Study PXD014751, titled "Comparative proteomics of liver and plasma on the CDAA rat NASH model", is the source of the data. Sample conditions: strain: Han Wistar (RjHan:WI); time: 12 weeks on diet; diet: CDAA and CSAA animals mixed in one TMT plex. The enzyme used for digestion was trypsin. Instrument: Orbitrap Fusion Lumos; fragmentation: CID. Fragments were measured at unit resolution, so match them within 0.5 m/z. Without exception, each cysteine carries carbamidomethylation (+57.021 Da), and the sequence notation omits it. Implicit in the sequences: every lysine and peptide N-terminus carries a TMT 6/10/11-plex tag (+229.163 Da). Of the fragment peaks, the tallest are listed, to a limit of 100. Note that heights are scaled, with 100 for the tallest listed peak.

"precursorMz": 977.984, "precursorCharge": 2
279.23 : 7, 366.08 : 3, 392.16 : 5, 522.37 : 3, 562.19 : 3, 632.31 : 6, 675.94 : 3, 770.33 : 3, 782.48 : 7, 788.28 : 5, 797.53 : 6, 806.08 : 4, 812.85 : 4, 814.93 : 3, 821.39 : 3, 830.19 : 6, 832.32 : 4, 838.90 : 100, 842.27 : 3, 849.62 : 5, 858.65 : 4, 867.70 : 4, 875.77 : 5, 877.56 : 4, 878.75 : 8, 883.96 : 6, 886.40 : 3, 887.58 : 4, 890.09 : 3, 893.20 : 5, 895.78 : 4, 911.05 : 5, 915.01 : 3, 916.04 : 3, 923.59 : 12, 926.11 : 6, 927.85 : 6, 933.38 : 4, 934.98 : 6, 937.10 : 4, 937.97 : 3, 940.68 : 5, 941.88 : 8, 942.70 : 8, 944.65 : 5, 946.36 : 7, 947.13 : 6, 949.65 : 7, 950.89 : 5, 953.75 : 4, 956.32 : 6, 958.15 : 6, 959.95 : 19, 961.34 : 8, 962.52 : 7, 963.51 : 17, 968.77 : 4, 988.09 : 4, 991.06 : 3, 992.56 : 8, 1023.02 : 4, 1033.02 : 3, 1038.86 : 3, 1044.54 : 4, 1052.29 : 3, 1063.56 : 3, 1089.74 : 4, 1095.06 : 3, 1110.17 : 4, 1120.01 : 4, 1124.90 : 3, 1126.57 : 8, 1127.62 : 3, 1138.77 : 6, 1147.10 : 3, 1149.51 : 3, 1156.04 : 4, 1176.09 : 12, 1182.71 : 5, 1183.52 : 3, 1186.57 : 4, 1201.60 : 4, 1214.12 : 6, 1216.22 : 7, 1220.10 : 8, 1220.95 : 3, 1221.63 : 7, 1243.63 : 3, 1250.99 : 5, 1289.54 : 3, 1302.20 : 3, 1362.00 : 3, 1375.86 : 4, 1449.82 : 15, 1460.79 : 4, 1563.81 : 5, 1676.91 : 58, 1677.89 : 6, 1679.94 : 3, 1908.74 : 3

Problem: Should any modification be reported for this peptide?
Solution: No reportable modification.

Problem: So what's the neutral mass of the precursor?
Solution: The expression (m/z − 1.00728) × 2 evaluates to 1953.953 Da.

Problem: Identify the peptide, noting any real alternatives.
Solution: CELSSSVQTDINLPY
Confidence in the match: 99%

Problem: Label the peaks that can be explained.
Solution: 279.23 y2, 963.51 y8, 632.31 b3, 992.56 b7, 1221.63 b9, 1449.82 b11, 1563.81 b12, 1676.91 b13, 1044.54 y9-H2O, 1677.89 b13 isotope

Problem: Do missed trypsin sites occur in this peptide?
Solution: There are none.

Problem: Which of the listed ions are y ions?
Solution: y2 and y8.

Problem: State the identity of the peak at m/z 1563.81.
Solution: The peak at m/z 1563.81 is b12: the first 12 residues (CELSSSVQTDIN), charge 1+.